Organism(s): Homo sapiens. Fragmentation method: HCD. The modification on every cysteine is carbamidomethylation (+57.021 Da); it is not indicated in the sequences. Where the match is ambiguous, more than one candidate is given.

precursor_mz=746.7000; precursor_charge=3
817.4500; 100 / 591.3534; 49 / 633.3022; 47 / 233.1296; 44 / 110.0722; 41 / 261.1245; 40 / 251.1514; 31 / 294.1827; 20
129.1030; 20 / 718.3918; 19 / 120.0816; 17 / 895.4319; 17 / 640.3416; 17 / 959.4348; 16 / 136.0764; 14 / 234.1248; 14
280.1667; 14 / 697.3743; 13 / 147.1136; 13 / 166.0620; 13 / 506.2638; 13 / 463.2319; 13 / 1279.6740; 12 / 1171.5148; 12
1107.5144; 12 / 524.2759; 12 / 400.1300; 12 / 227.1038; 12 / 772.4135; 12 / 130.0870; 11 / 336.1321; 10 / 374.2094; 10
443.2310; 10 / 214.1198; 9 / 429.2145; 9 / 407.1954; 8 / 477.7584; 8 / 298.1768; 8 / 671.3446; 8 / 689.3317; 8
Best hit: PYLSVHM(ox)DPDIHPEPTVFK [90%]
Molecular formula: C103H152N24O30S | Calculated mass: 2237.0827 Da | Mass error: -2.0 ppm | Intensity explained: 80% | Bonds covered: 10 of 18 | Protein: 7-alpha-hydroxycholest-4-en-3-one 12-alpha-hydroxylase (CYP8B1, Q9UNU6) | Location: 386-404 | Organism: Homo sapiens
What each peak is:
817.4500; 100 "y7" / 591.3534; 49 "y5" / 633.3022; 47 "n/a" / 233.1296; 44 "a2" / 110.0722; 41 "H immonium" / 261.1245; 40 "b2" / 251.1514; 31 "int. IH" / 294.1827; 20 "y2"
129.1030; 20 "y1-H2O" / 718.3918; 19 "n/a" / 120.0816; 17 "F immonium" / 895.4319; 17 "b8-CH4SO" / 640.3416; 17 "y11++" / 959.4348; 16 "b8" / 136.0764; 14 "Y immonium" / 234.1248; 14 "n/a"
280.1667; 14 "int. PTV-H2O" / 697.3743; 13 "b6" / 147.1136; 13 "y1" / 166.0620; 13 "n/a" / 506.2638; 13 "n/a" / 463.2319; 13 "int. PDIH" / 1279.6740; 12 "y11" / 1171.5148; 12 "b10"
1107.5144; 12 "b10-CH4SO" / 524.2759; 12 "int. PEPTV" / 400.1300; 12 "int. HM(ox)D" / 227.1038; 12 "int. PE" / 772.4135; 12 "n/a" / 130.0870; 11 "y1-NH3" / 336.1321; 10 "n/a" / 374.2094; 10 "b3"
443.2310; 10 "b4-H2O" / 214.1198; 9 "n/a" / 429.2145; 9 "n/a" / 407.1954; 8 "n/a" / 477.7584; 8 "y8++" / 298.1768; 8 "int. PTV" / 671.3446; 8 "int. PEPTVF" / 689.3317; 8 "int. PDIHPE"